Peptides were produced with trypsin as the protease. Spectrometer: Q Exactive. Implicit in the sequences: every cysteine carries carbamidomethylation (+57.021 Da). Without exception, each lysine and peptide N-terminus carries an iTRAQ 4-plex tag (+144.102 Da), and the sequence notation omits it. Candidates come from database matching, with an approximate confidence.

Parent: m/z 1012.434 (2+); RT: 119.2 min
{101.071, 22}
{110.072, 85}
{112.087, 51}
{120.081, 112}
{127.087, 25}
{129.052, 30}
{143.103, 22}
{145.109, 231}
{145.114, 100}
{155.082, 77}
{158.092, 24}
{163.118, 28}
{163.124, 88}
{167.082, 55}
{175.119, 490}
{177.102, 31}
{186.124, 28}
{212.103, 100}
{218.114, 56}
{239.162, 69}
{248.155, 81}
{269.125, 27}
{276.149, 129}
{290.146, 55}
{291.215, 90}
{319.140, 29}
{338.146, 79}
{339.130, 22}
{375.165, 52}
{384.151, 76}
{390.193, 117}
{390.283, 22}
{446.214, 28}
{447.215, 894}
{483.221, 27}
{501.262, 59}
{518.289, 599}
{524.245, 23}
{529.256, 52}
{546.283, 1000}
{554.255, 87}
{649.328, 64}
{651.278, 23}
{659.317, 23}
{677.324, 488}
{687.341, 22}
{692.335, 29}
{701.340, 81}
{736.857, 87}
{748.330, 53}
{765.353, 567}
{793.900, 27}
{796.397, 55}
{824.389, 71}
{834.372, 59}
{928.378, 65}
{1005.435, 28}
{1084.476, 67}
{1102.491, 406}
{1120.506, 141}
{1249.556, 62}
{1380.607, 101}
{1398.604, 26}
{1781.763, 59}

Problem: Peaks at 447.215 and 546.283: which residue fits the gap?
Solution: The gap amounts to 99.068; the matching residue is valine (V) at residue mass 99.068.

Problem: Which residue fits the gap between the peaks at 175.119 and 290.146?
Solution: The residue matching the gap of 115.027 is aspartate (D), residue mass 115.027.

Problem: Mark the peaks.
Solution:
m/z 175.119: y1 +R
m/z 290.146: y2 +D
m/z 554.255: y4 +YT
m/z 765.353: y6 +PN
m/z 276.149: b1 +M
m/z 390.193: b2 +N
m/z 447.215: b3 +G
m/z 546.283: b4 +V
m/z 677.324: b5 +M
m/z 824.389: b6 +F
m/z 158.092: y1-NH3
m/z 651.278: y5-NH3
m/z 748.330: y6-NH3
m/z 834.372: y7-H3PO4
m/z 1005.435: y9-H3PO4
m/z 1102.491: y10-H3PO4
m/z 1249.556: y11-H3PO4
m/z 1380.607: y12-H3PO4
m/z 529.256: b4-NH3
m/z 659.317: b5-H2O
m/z 248.155: a1
m/z 518.289: a4
m/z 649.328: a5
m/z 796.397: a6
m/z 127.087: PG-CO internal
m/z 155.082: PG internal
m/z 212.103: PN internal
m/z 269.125: PGN internal
m/z 375.165: PNY internal
m/z 112.087: immonium R-NH3
m/z 120.081: immonium F
m/z 145.109: tag ion

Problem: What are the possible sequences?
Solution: MNGVMFPGNS[Phospho]PNYTDR
Confidence: 0.99

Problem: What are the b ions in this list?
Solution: b1, b2, b3, b4, b5 and b6.

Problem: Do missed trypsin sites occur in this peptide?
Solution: There are none.

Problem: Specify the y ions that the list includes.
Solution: y1, y2, y4 and y6.